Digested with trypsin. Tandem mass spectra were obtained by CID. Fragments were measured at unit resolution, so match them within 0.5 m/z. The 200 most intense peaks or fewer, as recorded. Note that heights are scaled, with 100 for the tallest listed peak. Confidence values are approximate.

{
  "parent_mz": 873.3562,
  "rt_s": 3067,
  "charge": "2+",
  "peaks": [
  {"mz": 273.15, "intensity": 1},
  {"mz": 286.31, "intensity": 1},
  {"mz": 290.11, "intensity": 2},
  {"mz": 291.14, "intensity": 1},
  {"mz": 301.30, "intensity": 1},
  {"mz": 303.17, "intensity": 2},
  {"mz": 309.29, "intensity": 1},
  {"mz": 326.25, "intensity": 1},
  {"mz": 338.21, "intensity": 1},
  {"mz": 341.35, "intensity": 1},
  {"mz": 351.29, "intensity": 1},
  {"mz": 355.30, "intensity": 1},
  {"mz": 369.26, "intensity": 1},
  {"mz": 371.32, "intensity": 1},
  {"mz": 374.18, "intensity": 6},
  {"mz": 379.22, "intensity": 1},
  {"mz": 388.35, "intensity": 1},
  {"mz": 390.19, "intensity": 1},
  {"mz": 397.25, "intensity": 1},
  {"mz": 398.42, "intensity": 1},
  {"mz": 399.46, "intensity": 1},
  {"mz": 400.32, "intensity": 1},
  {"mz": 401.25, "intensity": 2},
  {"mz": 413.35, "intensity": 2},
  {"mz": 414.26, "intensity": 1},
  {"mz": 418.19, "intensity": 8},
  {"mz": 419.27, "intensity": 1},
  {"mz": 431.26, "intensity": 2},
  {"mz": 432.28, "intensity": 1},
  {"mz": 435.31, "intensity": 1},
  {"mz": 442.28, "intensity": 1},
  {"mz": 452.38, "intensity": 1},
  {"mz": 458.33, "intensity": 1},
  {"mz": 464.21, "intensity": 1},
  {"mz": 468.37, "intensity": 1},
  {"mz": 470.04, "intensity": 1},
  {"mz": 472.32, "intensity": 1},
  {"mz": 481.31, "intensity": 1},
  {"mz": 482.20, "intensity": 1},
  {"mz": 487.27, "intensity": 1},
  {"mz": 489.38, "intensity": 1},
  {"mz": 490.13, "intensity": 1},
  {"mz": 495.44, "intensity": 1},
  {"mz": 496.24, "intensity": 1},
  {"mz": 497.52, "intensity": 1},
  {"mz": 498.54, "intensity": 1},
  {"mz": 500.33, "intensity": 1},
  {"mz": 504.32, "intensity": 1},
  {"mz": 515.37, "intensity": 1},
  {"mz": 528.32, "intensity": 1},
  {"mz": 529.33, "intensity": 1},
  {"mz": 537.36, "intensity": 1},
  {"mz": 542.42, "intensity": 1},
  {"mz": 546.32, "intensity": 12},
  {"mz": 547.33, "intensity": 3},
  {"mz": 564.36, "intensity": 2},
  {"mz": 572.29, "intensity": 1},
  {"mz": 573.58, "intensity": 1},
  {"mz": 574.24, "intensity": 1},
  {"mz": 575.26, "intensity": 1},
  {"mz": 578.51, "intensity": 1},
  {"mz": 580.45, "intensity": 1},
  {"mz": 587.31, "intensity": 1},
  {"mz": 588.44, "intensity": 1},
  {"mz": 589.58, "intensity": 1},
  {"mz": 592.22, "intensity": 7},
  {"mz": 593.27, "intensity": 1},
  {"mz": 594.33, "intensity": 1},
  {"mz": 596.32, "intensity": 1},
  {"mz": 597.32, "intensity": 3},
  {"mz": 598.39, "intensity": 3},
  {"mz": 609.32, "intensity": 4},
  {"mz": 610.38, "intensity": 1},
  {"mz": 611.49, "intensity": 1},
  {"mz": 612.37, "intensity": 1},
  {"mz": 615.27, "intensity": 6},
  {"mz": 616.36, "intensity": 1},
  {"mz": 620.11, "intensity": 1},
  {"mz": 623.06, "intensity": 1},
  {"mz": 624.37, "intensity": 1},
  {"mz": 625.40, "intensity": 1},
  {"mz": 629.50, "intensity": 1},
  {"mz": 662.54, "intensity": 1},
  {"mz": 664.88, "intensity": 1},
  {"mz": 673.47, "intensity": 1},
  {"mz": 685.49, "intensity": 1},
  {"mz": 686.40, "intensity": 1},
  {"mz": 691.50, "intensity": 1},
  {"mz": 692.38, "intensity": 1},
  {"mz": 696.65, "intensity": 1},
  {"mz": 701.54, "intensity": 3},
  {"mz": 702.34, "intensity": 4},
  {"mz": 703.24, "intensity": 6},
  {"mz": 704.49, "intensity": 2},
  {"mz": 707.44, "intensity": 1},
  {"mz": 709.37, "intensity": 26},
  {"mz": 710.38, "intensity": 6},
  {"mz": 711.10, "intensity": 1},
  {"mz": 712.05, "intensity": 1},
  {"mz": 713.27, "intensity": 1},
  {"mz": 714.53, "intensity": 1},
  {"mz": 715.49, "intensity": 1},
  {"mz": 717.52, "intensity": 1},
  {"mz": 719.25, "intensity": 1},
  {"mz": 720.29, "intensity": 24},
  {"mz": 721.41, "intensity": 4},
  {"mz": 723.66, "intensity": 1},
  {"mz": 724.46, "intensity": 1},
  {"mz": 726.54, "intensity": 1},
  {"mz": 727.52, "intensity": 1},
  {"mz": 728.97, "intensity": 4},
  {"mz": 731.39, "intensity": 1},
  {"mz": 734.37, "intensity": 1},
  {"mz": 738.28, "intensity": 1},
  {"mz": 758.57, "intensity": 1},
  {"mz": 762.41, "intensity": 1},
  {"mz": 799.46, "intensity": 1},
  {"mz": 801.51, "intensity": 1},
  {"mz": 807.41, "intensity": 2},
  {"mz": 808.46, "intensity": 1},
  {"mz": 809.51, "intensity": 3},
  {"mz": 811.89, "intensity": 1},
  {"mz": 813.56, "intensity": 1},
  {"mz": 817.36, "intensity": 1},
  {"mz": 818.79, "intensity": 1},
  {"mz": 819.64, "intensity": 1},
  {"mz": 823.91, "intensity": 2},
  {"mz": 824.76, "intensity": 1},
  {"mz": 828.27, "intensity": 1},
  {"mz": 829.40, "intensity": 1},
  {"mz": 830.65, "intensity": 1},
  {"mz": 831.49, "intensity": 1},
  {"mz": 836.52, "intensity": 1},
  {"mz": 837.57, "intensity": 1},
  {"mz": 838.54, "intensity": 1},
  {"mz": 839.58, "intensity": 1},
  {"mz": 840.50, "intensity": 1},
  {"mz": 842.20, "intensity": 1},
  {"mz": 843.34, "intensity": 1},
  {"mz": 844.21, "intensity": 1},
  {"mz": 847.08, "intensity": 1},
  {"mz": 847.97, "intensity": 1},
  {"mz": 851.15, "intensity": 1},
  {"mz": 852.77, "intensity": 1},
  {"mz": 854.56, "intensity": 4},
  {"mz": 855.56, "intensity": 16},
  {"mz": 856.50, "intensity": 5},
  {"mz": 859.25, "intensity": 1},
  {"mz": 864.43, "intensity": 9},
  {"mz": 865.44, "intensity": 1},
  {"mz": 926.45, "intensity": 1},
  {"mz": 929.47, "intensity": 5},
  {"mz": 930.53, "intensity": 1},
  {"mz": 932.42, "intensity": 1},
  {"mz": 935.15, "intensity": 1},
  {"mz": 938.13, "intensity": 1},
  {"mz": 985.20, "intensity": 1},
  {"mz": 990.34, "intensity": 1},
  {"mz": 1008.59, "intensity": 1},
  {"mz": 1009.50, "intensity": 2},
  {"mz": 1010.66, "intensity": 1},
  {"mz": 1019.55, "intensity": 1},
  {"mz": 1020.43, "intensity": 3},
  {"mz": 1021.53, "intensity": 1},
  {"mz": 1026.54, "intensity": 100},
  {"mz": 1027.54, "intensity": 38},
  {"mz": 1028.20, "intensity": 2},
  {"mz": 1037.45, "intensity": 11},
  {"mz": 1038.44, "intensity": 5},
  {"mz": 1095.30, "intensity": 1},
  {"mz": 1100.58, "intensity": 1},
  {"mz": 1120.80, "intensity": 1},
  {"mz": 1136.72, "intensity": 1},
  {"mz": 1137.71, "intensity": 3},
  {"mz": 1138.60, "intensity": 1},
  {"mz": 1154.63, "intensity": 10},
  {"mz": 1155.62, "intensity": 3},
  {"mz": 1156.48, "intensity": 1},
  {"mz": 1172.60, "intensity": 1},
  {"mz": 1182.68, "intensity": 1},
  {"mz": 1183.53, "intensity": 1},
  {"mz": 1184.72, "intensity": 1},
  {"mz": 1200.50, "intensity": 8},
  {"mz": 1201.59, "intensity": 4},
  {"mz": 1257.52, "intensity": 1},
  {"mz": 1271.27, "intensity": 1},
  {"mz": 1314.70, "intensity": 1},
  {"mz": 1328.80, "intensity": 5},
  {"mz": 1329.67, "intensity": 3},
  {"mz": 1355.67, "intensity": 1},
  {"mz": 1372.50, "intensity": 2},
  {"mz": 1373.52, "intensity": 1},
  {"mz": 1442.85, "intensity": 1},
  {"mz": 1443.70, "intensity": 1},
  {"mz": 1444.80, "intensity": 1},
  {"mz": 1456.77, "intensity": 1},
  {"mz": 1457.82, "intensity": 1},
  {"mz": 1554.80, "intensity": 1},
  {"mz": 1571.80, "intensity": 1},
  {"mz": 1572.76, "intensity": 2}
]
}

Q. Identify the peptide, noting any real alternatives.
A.
1. C[+57.0215]EQC[+71.0371]QPGYYGDAQR | 90%

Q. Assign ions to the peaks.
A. 374.18 [y3], 546.32 [y5], 709.37 [y6], 929.47 [y8], 1026.54 [y9], 1154.63 [y10], 728.97 [y12^2], 290.11 [b2], 418.19 [b3], 592.22 [b4], 720.29 [b5], 1037.45 [b8], 1200.50 [b9], 854.56 [y7-H2O], 855.56 [y7-NH3], 401.25 [b3-NH3], 702.34 [b5-H2O], 703.24 [b5-NH3], 1020.43 [b8-NH3], 564.36 [a4], 864.43 [p-H2O^2], 419.27 [b3 13C], 547.33 [y5 13C], 593.27 [b4 13C], 710.38 [y6 13C], 721.41 [b5 13C], 930.53 [y8 13C], 1021.53 [b8-NH3 13C], 1027.54 [y9 13C], 1038.44 [b8 13C], 1155.62 [y10 13C], 1201.59 [b9 13C]